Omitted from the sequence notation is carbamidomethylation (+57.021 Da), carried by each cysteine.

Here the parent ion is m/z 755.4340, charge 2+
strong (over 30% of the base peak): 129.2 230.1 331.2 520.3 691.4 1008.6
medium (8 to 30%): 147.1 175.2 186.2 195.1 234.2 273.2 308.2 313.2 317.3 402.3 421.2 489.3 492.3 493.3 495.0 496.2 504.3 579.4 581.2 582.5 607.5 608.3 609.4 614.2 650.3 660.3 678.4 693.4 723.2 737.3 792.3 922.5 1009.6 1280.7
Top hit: TQSGKPPLLVSAPSK, 0.99
Modifications: none
Elemental formula: C67H116N18O21
Calculated monoisotopic mass: 1508.8562 Da
Error: -1.9 ppm
Matched intensity: 49%
Bonds covered: 9 of 14
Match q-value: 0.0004
Observed mass: 1508.853 Da
Peptide ends: one end was not made by the enzyme
Stretches of unproven order: T1-Q2, G4-K5, P6-L9
Peaks accounted for: y1 147.1, y2 234.2, y3 331.2, y4 402.3, y5 489.3, y10 1008.6, y13 1280.7, b2 230.1, b3 317.3, b9 922.5, y1-H2O 129.2, y3-H2O 313.2, b7-H2O 678.4, y10 iso1 1009.6

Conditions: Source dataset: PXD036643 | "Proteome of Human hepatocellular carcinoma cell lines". Origin (species): Homo sapiens. Proteomic profiling of nine commonly used hepatocellular carcinoma cell lines, with each cell line's digest fractionated by high-pH reversed-phase chromatography into six fractions and analysed by data-dependent LC-MS/MS. The aim is a proteome overview of the cell lines and a spectral library for DIA quantification. The runs here are the six fractions of one replicate of the HCCLM3 cell line. Cells lysed in T-PER with sonication, FASP trypsin digestion, high-pH reversed-phase tip fractionation into six fractions; nanoLC C18 80-min gradient on Orbitrap Fusion Lumos, DDA with HCD and ion-trap MS2. Conditions of this sample: run type: fraction series; strain: HCCLM3; material: cultured cells; health: hepatocellular carcinoma; medium: DMEM with 10% fetal bovine serum; extract: whole-cell lysate tryptic peptides, high-pH reversed-phase fractionated; fraction: 5. The digesting enzyme was trypsin. Frag. method: HCD. The fragment scans are low resolution (about ±0.5 m/z).